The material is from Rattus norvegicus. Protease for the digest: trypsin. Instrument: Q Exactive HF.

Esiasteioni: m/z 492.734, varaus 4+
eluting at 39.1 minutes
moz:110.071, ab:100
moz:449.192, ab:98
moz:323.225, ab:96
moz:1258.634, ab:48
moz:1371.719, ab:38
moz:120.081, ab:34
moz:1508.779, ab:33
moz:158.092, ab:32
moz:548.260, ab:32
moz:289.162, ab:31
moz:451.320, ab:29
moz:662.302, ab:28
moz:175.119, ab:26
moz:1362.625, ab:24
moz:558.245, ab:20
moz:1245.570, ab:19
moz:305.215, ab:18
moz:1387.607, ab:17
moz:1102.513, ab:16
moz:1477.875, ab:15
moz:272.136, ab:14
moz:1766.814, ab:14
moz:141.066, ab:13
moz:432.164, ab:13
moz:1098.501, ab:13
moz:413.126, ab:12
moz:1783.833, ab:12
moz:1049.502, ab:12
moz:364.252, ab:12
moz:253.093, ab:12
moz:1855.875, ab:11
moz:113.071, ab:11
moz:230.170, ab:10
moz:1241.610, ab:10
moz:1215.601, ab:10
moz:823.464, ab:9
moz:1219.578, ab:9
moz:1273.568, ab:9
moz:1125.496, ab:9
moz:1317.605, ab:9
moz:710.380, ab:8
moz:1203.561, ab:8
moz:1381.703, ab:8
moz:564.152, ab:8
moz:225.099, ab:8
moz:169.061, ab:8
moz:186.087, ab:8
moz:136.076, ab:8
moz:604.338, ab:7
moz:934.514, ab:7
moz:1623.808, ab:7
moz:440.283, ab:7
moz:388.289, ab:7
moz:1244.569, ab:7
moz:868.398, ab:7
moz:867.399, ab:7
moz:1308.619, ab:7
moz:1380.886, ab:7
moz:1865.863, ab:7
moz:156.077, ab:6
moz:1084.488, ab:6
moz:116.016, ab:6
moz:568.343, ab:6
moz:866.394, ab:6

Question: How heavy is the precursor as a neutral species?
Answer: Multiplying (m/z − 1.00728) by 4 gives a neutral mass of 1966.907 Da.

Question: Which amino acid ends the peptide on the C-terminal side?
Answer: Arginine, symbol R.

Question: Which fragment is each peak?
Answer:
y1	175.12
y2	289.16
y3	449.19
y3^2	225.10
y4	548.26
y5	662.30
y7	866.39
y10	1203.56
b7	1102.51
y1-NH3	158.09
y2-NH3	272.14
y3-NH3	432.16
int. C[Carbamidomethyl]DH	413.13
immonium H	110.07
immonium F	120.08
whole tag	305.22
y7 iso1	867.40
y7 iso2	868.40

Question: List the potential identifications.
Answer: [TMTpro]-NAC[Carbamidomethyl]DHLSGFNVC[Carbamidomethyl]NR 99%